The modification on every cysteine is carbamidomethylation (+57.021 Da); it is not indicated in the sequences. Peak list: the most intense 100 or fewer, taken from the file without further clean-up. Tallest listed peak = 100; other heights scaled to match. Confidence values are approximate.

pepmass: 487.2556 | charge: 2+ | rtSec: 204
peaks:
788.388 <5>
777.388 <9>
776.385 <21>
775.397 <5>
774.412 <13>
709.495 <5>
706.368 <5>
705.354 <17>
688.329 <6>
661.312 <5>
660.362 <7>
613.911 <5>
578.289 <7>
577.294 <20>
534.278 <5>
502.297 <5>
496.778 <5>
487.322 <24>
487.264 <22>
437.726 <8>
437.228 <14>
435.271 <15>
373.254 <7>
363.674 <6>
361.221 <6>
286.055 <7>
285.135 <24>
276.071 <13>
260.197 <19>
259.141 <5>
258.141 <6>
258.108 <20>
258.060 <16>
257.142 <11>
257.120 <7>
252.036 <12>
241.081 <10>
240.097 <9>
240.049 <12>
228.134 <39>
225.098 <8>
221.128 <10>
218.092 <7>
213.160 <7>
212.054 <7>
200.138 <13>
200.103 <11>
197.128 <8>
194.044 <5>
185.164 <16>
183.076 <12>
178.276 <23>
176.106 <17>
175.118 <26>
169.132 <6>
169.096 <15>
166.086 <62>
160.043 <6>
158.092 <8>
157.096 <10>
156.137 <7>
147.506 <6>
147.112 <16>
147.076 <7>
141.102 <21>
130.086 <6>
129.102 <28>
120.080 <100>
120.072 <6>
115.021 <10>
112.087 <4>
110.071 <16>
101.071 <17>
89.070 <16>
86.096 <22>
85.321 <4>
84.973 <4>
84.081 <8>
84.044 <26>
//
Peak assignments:
ion	m/z
y_1	175.118
y_3	373.254
y_4	502.297
y_6	660.362
y_7	774.412
b_2	200.103
y_1-NH3	158.092
b_2-NH3	183.076
imm E-H2O	84.044
imm Q	101.071
imm R-NH3	112.087
ID: AQNSAEVVR, probability 75%
Precursor neutral mass: 972.497 Da

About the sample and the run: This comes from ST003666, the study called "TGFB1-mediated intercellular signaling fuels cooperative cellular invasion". The specimen is from Homo sapiens. For digestion, trypsin was used. Fragmentation was carried out by HCD, with Thermo Orbitrap Fusion Lumos Tribrid as the instrument.